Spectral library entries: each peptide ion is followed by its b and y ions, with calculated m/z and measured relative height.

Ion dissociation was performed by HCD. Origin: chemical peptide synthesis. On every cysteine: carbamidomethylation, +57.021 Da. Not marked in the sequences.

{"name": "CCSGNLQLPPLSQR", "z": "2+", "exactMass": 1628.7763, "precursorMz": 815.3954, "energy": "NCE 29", "peaks": [[175.119, 0.03, "y1"], [303.178, 0.03, "y2"], [321.069, 0.08, "b2"], [390.210, 0.09, "y3"], [408.101, 0.04, "b3"], [579.165, 0.05, "b5"], [600.346, 0.07, "y5"], [692.249, 0.06, "b6"], [697.399, 1.00, "y6"], [810.483, 0.19, "y7"], [820.308, 0.04, "b7"], [933.392, 0.05, "b8"], [938.542, 0.15, "y8"], [1051.626, 0.07, "y9"], [1165.669, 0.03, "y10"], [1222.690, 0.05, "y11"], [1309.722, 0.08, "y12"]]}

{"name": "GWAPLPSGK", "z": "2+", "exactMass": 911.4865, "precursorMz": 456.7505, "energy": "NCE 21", "peaks": [[244.108, 0.70, "b2"], [299.682, 0.10, "y6^2"], [315.145, 0.25, "b3"], [335.200, 0.12, "y7^2"], [388.219, 0.13, "y4"], [501.303, 0.02, "y5"], [525.282, 0.01, "b5"], [598.356, 1.00, "y6"], [669.393, 0.62, "y7"]]}

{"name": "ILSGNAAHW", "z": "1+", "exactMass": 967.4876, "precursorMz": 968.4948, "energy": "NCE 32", "peaks": [[205.097, 0.05, "y1"], [342.156, 1.00, "y2"], [413.193, 0.16, "y3"], [484.230, 0.07, "y4"], [556.309, 0.08, "b6"], [627.346, 0.13, "b7"], [655.295, 0.09, "y6"], [742.327, 0.19, "y7"], [764.405, 0.33, "b8"], [855.411, 0.05, "y8"]]}

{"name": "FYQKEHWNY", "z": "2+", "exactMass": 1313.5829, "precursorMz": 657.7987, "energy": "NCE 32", "peaks": [[182.081, 0.71, "y1"], [284.150, 0.38, "b4^2"], [296.124, 0.58, "y2"], [311.139, 0.62, "b2"], [417.201, 0.12, "b6^2"], [439.198, 0.33, "b3"], [482.203, 0.25, "y3"], [502.733, 0.25, "y7^2"], [510.240, 0.29, "b7^2"], [567.262, 0.62, "b8^2"], [584.265, 0.50, "y8^2"], [619.262, 0.67, "y4"], [696.335, 0.67, "b5"], [748.305, 0.25, "y5"], [833.394, 1.00, "b6"], [876.400, 1.00, "y6"], [1004.458, 0.79, "y7"], [1019.473, 0.25, "b7"], [1167.522, 0.29, "y8"]]}

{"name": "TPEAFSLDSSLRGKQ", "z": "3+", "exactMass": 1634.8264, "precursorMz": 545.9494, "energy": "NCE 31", "peaks": [[199.108, 0.61, "b2"], [244.651, 0.09, "y4^2"], [301.193, 0.15, "y5^2"], [328.150, 0.21, "b3"], [344.709, 0.15, "y6^2"], [388.225, 0.42, "y7^2"], [399.187, 0.15, "b4"], [445.738, 0.27, "y8^2"], [488.294, 0.88, "y4"], [502.280, 0.27, "y9^2"], [545.796, 0.88, "y10^2"], [601.378, 0.30, "y5"], [619.330, 0.91, "y11^2"], [633.288, 0.06, "b6"], [654.849, 1.00, "y12^2"], [688.410, 0.18, "y6"], [719.370, 0.88, "y13^2"], [745.386, 0.06, "b14^2"], [767.897, 0.18, "y14^2"], [775.442, 0.39, "y7"], [861.399, 0.06, "b8"], [890.469, 0.36, "y8"], [1003.553, 0.09, "y9"], [1090.585, 0.15, "y10"]]}

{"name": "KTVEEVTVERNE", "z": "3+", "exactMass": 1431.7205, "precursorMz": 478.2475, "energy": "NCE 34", "peaks": [[148.060, 0.20, "y1"], [230.150, 0.03, "b2"], [262.103, 0.04, "y2"], [294.155, 0.03, "b5^2"], [323.661, 0.08, "y5^2"], [329.218, 0.06, "b3"], [374.185, 0.03, "y6^2"], [394.213, 0.06, "b7^2"], [418.204, 0.25, "y3"], [458.261, 0.12, "b4"], [488.241, 0.01, "y8^2"], [547.247, 1.00, "y4"], [586.320, 0.02, "b10^2"], [587.304, 0.51, "b5"], [643.341, 0.01, "b11^2"], [646.315, 0.62, "y5"], [686.372, 0.21, "b6"], [747.363, 0.51, "y6"], [787.420, 0.08, "b7"], [846.432, 0.02, "y7"]]}

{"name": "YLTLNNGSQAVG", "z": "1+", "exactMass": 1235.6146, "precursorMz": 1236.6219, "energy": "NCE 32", "peaks": [[277.155, 0.71, "b2"], [378.202, 1.00, "b3"], [491.286, 0.11, "b4"], [605.329, 0.20, "b5"], [719.372, 0.27, "b6"], [863.426, 0.21, "b8"], [1062.521, 0.12, "b10"]]}

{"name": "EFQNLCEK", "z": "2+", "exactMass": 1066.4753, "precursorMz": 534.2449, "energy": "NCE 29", "peaks": [[147.113, 0.44, "y1"], [276.155, 0.17, "y2"], [277.118, 0.18, "b2"], [436.186, 0.68, "y3"], [469.724, 0.10, "y7^2"], [549.270, 0.53, "y4"], [663.313, 1.00, "y5"], [791.372, 0.54, "y6"], [938.440, 0.04, "y7"]]}

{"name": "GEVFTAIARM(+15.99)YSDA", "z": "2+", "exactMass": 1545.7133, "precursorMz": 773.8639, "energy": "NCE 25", "peaks": [[187.071, 0.51, "b2"], [205.082, 0.25, "y2"], [286.140, 0.91, "b3"], [292.114, 0.28, "y3"], [433.208, 0.20, "b4"], [455.177, 0.10, "y4"], [534.256, 0.27, "b5"], [546.779, 0.20, "b10^2"], [602.213, 0.10, "y5"], [605.293, 0.42, "b6"], [628.311, 0.09, "b11^2"], [631.298, 0.25, "y11^2"], [671.827, 0.39, "b12^2"], [718.377, 0.23, "b7"], [758.314, 0.53, "y6"], [789.414, 0.11, "b8"], [829.351, 0.89, "y7"], [942.435, 0.86, "y8"], [945.515, 0.22, "b9"], [1013.472, 0.79, "y9"], [1092.551, 0.25, "b10"], [1114.520, 1.00, "y10"], [1255.614, 0.35, "b11"], [1261.588, 0.48, "y11"], [1342.646, 0.16, "b12"], [1360.657, 0.06, "y12"]]}

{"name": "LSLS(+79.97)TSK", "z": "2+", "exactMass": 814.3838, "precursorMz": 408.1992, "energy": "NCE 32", "peaks": [[147.113, 0.90, "y1"], [201.123, 1.00, "b2"], [234.145, 0.39, "y2"], [502.191, 0.22, "y4"], [615.275, 0.16, "y5"]]}